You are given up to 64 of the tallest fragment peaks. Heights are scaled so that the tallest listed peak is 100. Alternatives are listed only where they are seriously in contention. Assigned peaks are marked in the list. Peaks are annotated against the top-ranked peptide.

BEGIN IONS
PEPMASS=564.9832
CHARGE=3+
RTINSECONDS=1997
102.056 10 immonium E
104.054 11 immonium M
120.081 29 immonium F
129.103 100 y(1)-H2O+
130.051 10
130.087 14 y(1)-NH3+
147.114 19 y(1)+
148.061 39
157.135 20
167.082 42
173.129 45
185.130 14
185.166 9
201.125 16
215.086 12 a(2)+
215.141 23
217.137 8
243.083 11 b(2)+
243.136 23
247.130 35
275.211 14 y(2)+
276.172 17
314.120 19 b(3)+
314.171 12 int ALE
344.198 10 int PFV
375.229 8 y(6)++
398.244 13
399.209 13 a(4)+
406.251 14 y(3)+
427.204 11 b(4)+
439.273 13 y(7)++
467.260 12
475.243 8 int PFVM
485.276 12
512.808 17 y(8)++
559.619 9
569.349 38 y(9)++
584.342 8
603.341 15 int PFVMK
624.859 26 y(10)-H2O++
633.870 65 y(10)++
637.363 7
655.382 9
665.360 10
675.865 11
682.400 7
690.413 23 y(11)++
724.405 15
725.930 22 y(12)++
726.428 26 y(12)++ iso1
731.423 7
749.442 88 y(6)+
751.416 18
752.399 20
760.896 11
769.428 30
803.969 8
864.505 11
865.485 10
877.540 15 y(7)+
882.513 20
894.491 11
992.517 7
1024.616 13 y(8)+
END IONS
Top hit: (pyro)-EMALELFKPFVMKK - 0.75

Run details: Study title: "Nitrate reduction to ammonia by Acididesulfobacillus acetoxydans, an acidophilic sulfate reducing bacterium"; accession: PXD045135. Sample species: Acididesulfobacillus acetoxydans. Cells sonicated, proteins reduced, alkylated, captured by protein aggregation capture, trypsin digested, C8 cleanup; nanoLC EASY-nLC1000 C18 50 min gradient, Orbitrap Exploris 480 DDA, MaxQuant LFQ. Sample details: strain: DSM 29876; material: cells; medium: anoxic basal medium with glycerol and yeast extract; time: mid-exponential phase; treatment: nitrate as electron acceptor (20 mM nitrate). The peptides come from proteins digested with trypsin. Run on Orbitrap Exploris 480, fragmented with HCD.